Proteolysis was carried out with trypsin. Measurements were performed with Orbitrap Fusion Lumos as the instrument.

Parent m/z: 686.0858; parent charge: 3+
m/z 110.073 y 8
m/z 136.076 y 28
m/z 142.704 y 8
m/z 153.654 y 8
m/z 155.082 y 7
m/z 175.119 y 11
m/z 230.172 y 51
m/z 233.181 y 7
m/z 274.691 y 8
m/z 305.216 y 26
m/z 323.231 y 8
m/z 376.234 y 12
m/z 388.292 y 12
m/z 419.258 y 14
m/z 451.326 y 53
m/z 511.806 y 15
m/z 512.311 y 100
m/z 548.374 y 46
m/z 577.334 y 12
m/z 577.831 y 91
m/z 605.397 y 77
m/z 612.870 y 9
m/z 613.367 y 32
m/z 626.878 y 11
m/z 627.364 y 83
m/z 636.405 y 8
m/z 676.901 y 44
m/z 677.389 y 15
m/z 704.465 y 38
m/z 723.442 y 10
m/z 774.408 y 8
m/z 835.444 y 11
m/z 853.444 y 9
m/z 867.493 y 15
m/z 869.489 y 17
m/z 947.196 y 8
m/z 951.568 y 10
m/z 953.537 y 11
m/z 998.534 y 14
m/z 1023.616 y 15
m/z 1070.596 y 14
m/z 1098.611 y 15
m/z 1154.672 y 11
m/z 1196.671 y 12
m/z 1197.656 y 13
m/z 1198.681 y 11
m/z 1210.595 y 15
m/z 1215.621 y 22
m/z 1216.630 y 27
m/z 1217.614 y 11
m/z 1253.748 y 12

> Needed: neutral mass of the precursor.
With 1.00728 as the proton mass, (m/z − 1.00728) × 3 = 2055.236 Da.

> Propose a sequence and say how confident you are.
(tmtpro)-K(tmtpro)GGGDMVVVGPK(tmtpro)
Match probability: 99%

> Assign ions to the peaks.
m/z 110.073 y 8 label ?
m/z 136.076 y 28 label ?
m/z 142.704 y 8 label ?
m/z 153.654 y 8 label ?
m/z 155.082 y 7 label internal-GP
m/z 175.119 y 11 label ?
m/z 230.172 y 51 label ?
m/z 233.181 y 7 label ?
m/z 274.691 y 8 label y2^2
m/z 305.216 y 26 label tag ion
m/z 323.231 y 8 label ?
m/z 376.234 y 12 label ?
m/z 388.292 y 12 label ?
m/z 419.258 y 14 label ?
m/z 451.326 y 53 label y1
m/z 511.806 y 15 label ?
m/z 512.311 y 100 label b5^2
m/z 548.374 y 46 label y2
m/z 577.334 y 12 label ?
m/z 577.831 y 91 label b6^2
m/z 605.397 y 77 label y3
m/z 612.870 y 9 label ?
m/z 613.367 y 32 label ?
m/z 626.878 y 11 label ?
m/z 627.364 y 83 label b7^2
m/z 636.405 y 8 label ?
m/z 676.901 y 44 label b8^2
m/z 677.389 y 15 label ?
m/z 704.465 y 38 label y4
m/z 723.442 y 10 label ?
m/z 774.408 y 8 label ?
m/z 835.444 y 11 label ?
m/z 853.444 y 9 label ?
m/z 867.493 y 15 label ?
m/z 869.489 y 17 label ?
m/z 947.196 y 8 label ?
m/z 951.568 y 10 label ?
m/z 953.537 y 11 label ?
m/z 998.534 y 14 label ?
m/z 1023.616 y 15 label b5
m/z 1070.596 y 14 label ?
m/z 1098.611 y 15 label ?
m/z 1154.672 y 11 label ?
m/z 1196.671 y 12 label ?
m/z 1197.656 y 13 label ?
m/z 1198.681 y 11 label ?
m/z 1210.595 y 15 label ?
m/z 1215.621 y 22 label ?
m/z 1216.630 y 27 label ?
m/z 1217.614 y 11 label ?
m/z 1253.748 y 12 label ?

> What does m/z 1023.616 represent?
The peak at m/z 1023.616 belongs to b5, i.e. the first 5 residues (KGGGD), charge 1+.

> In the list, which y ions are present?
y1, y2, y3 and y4.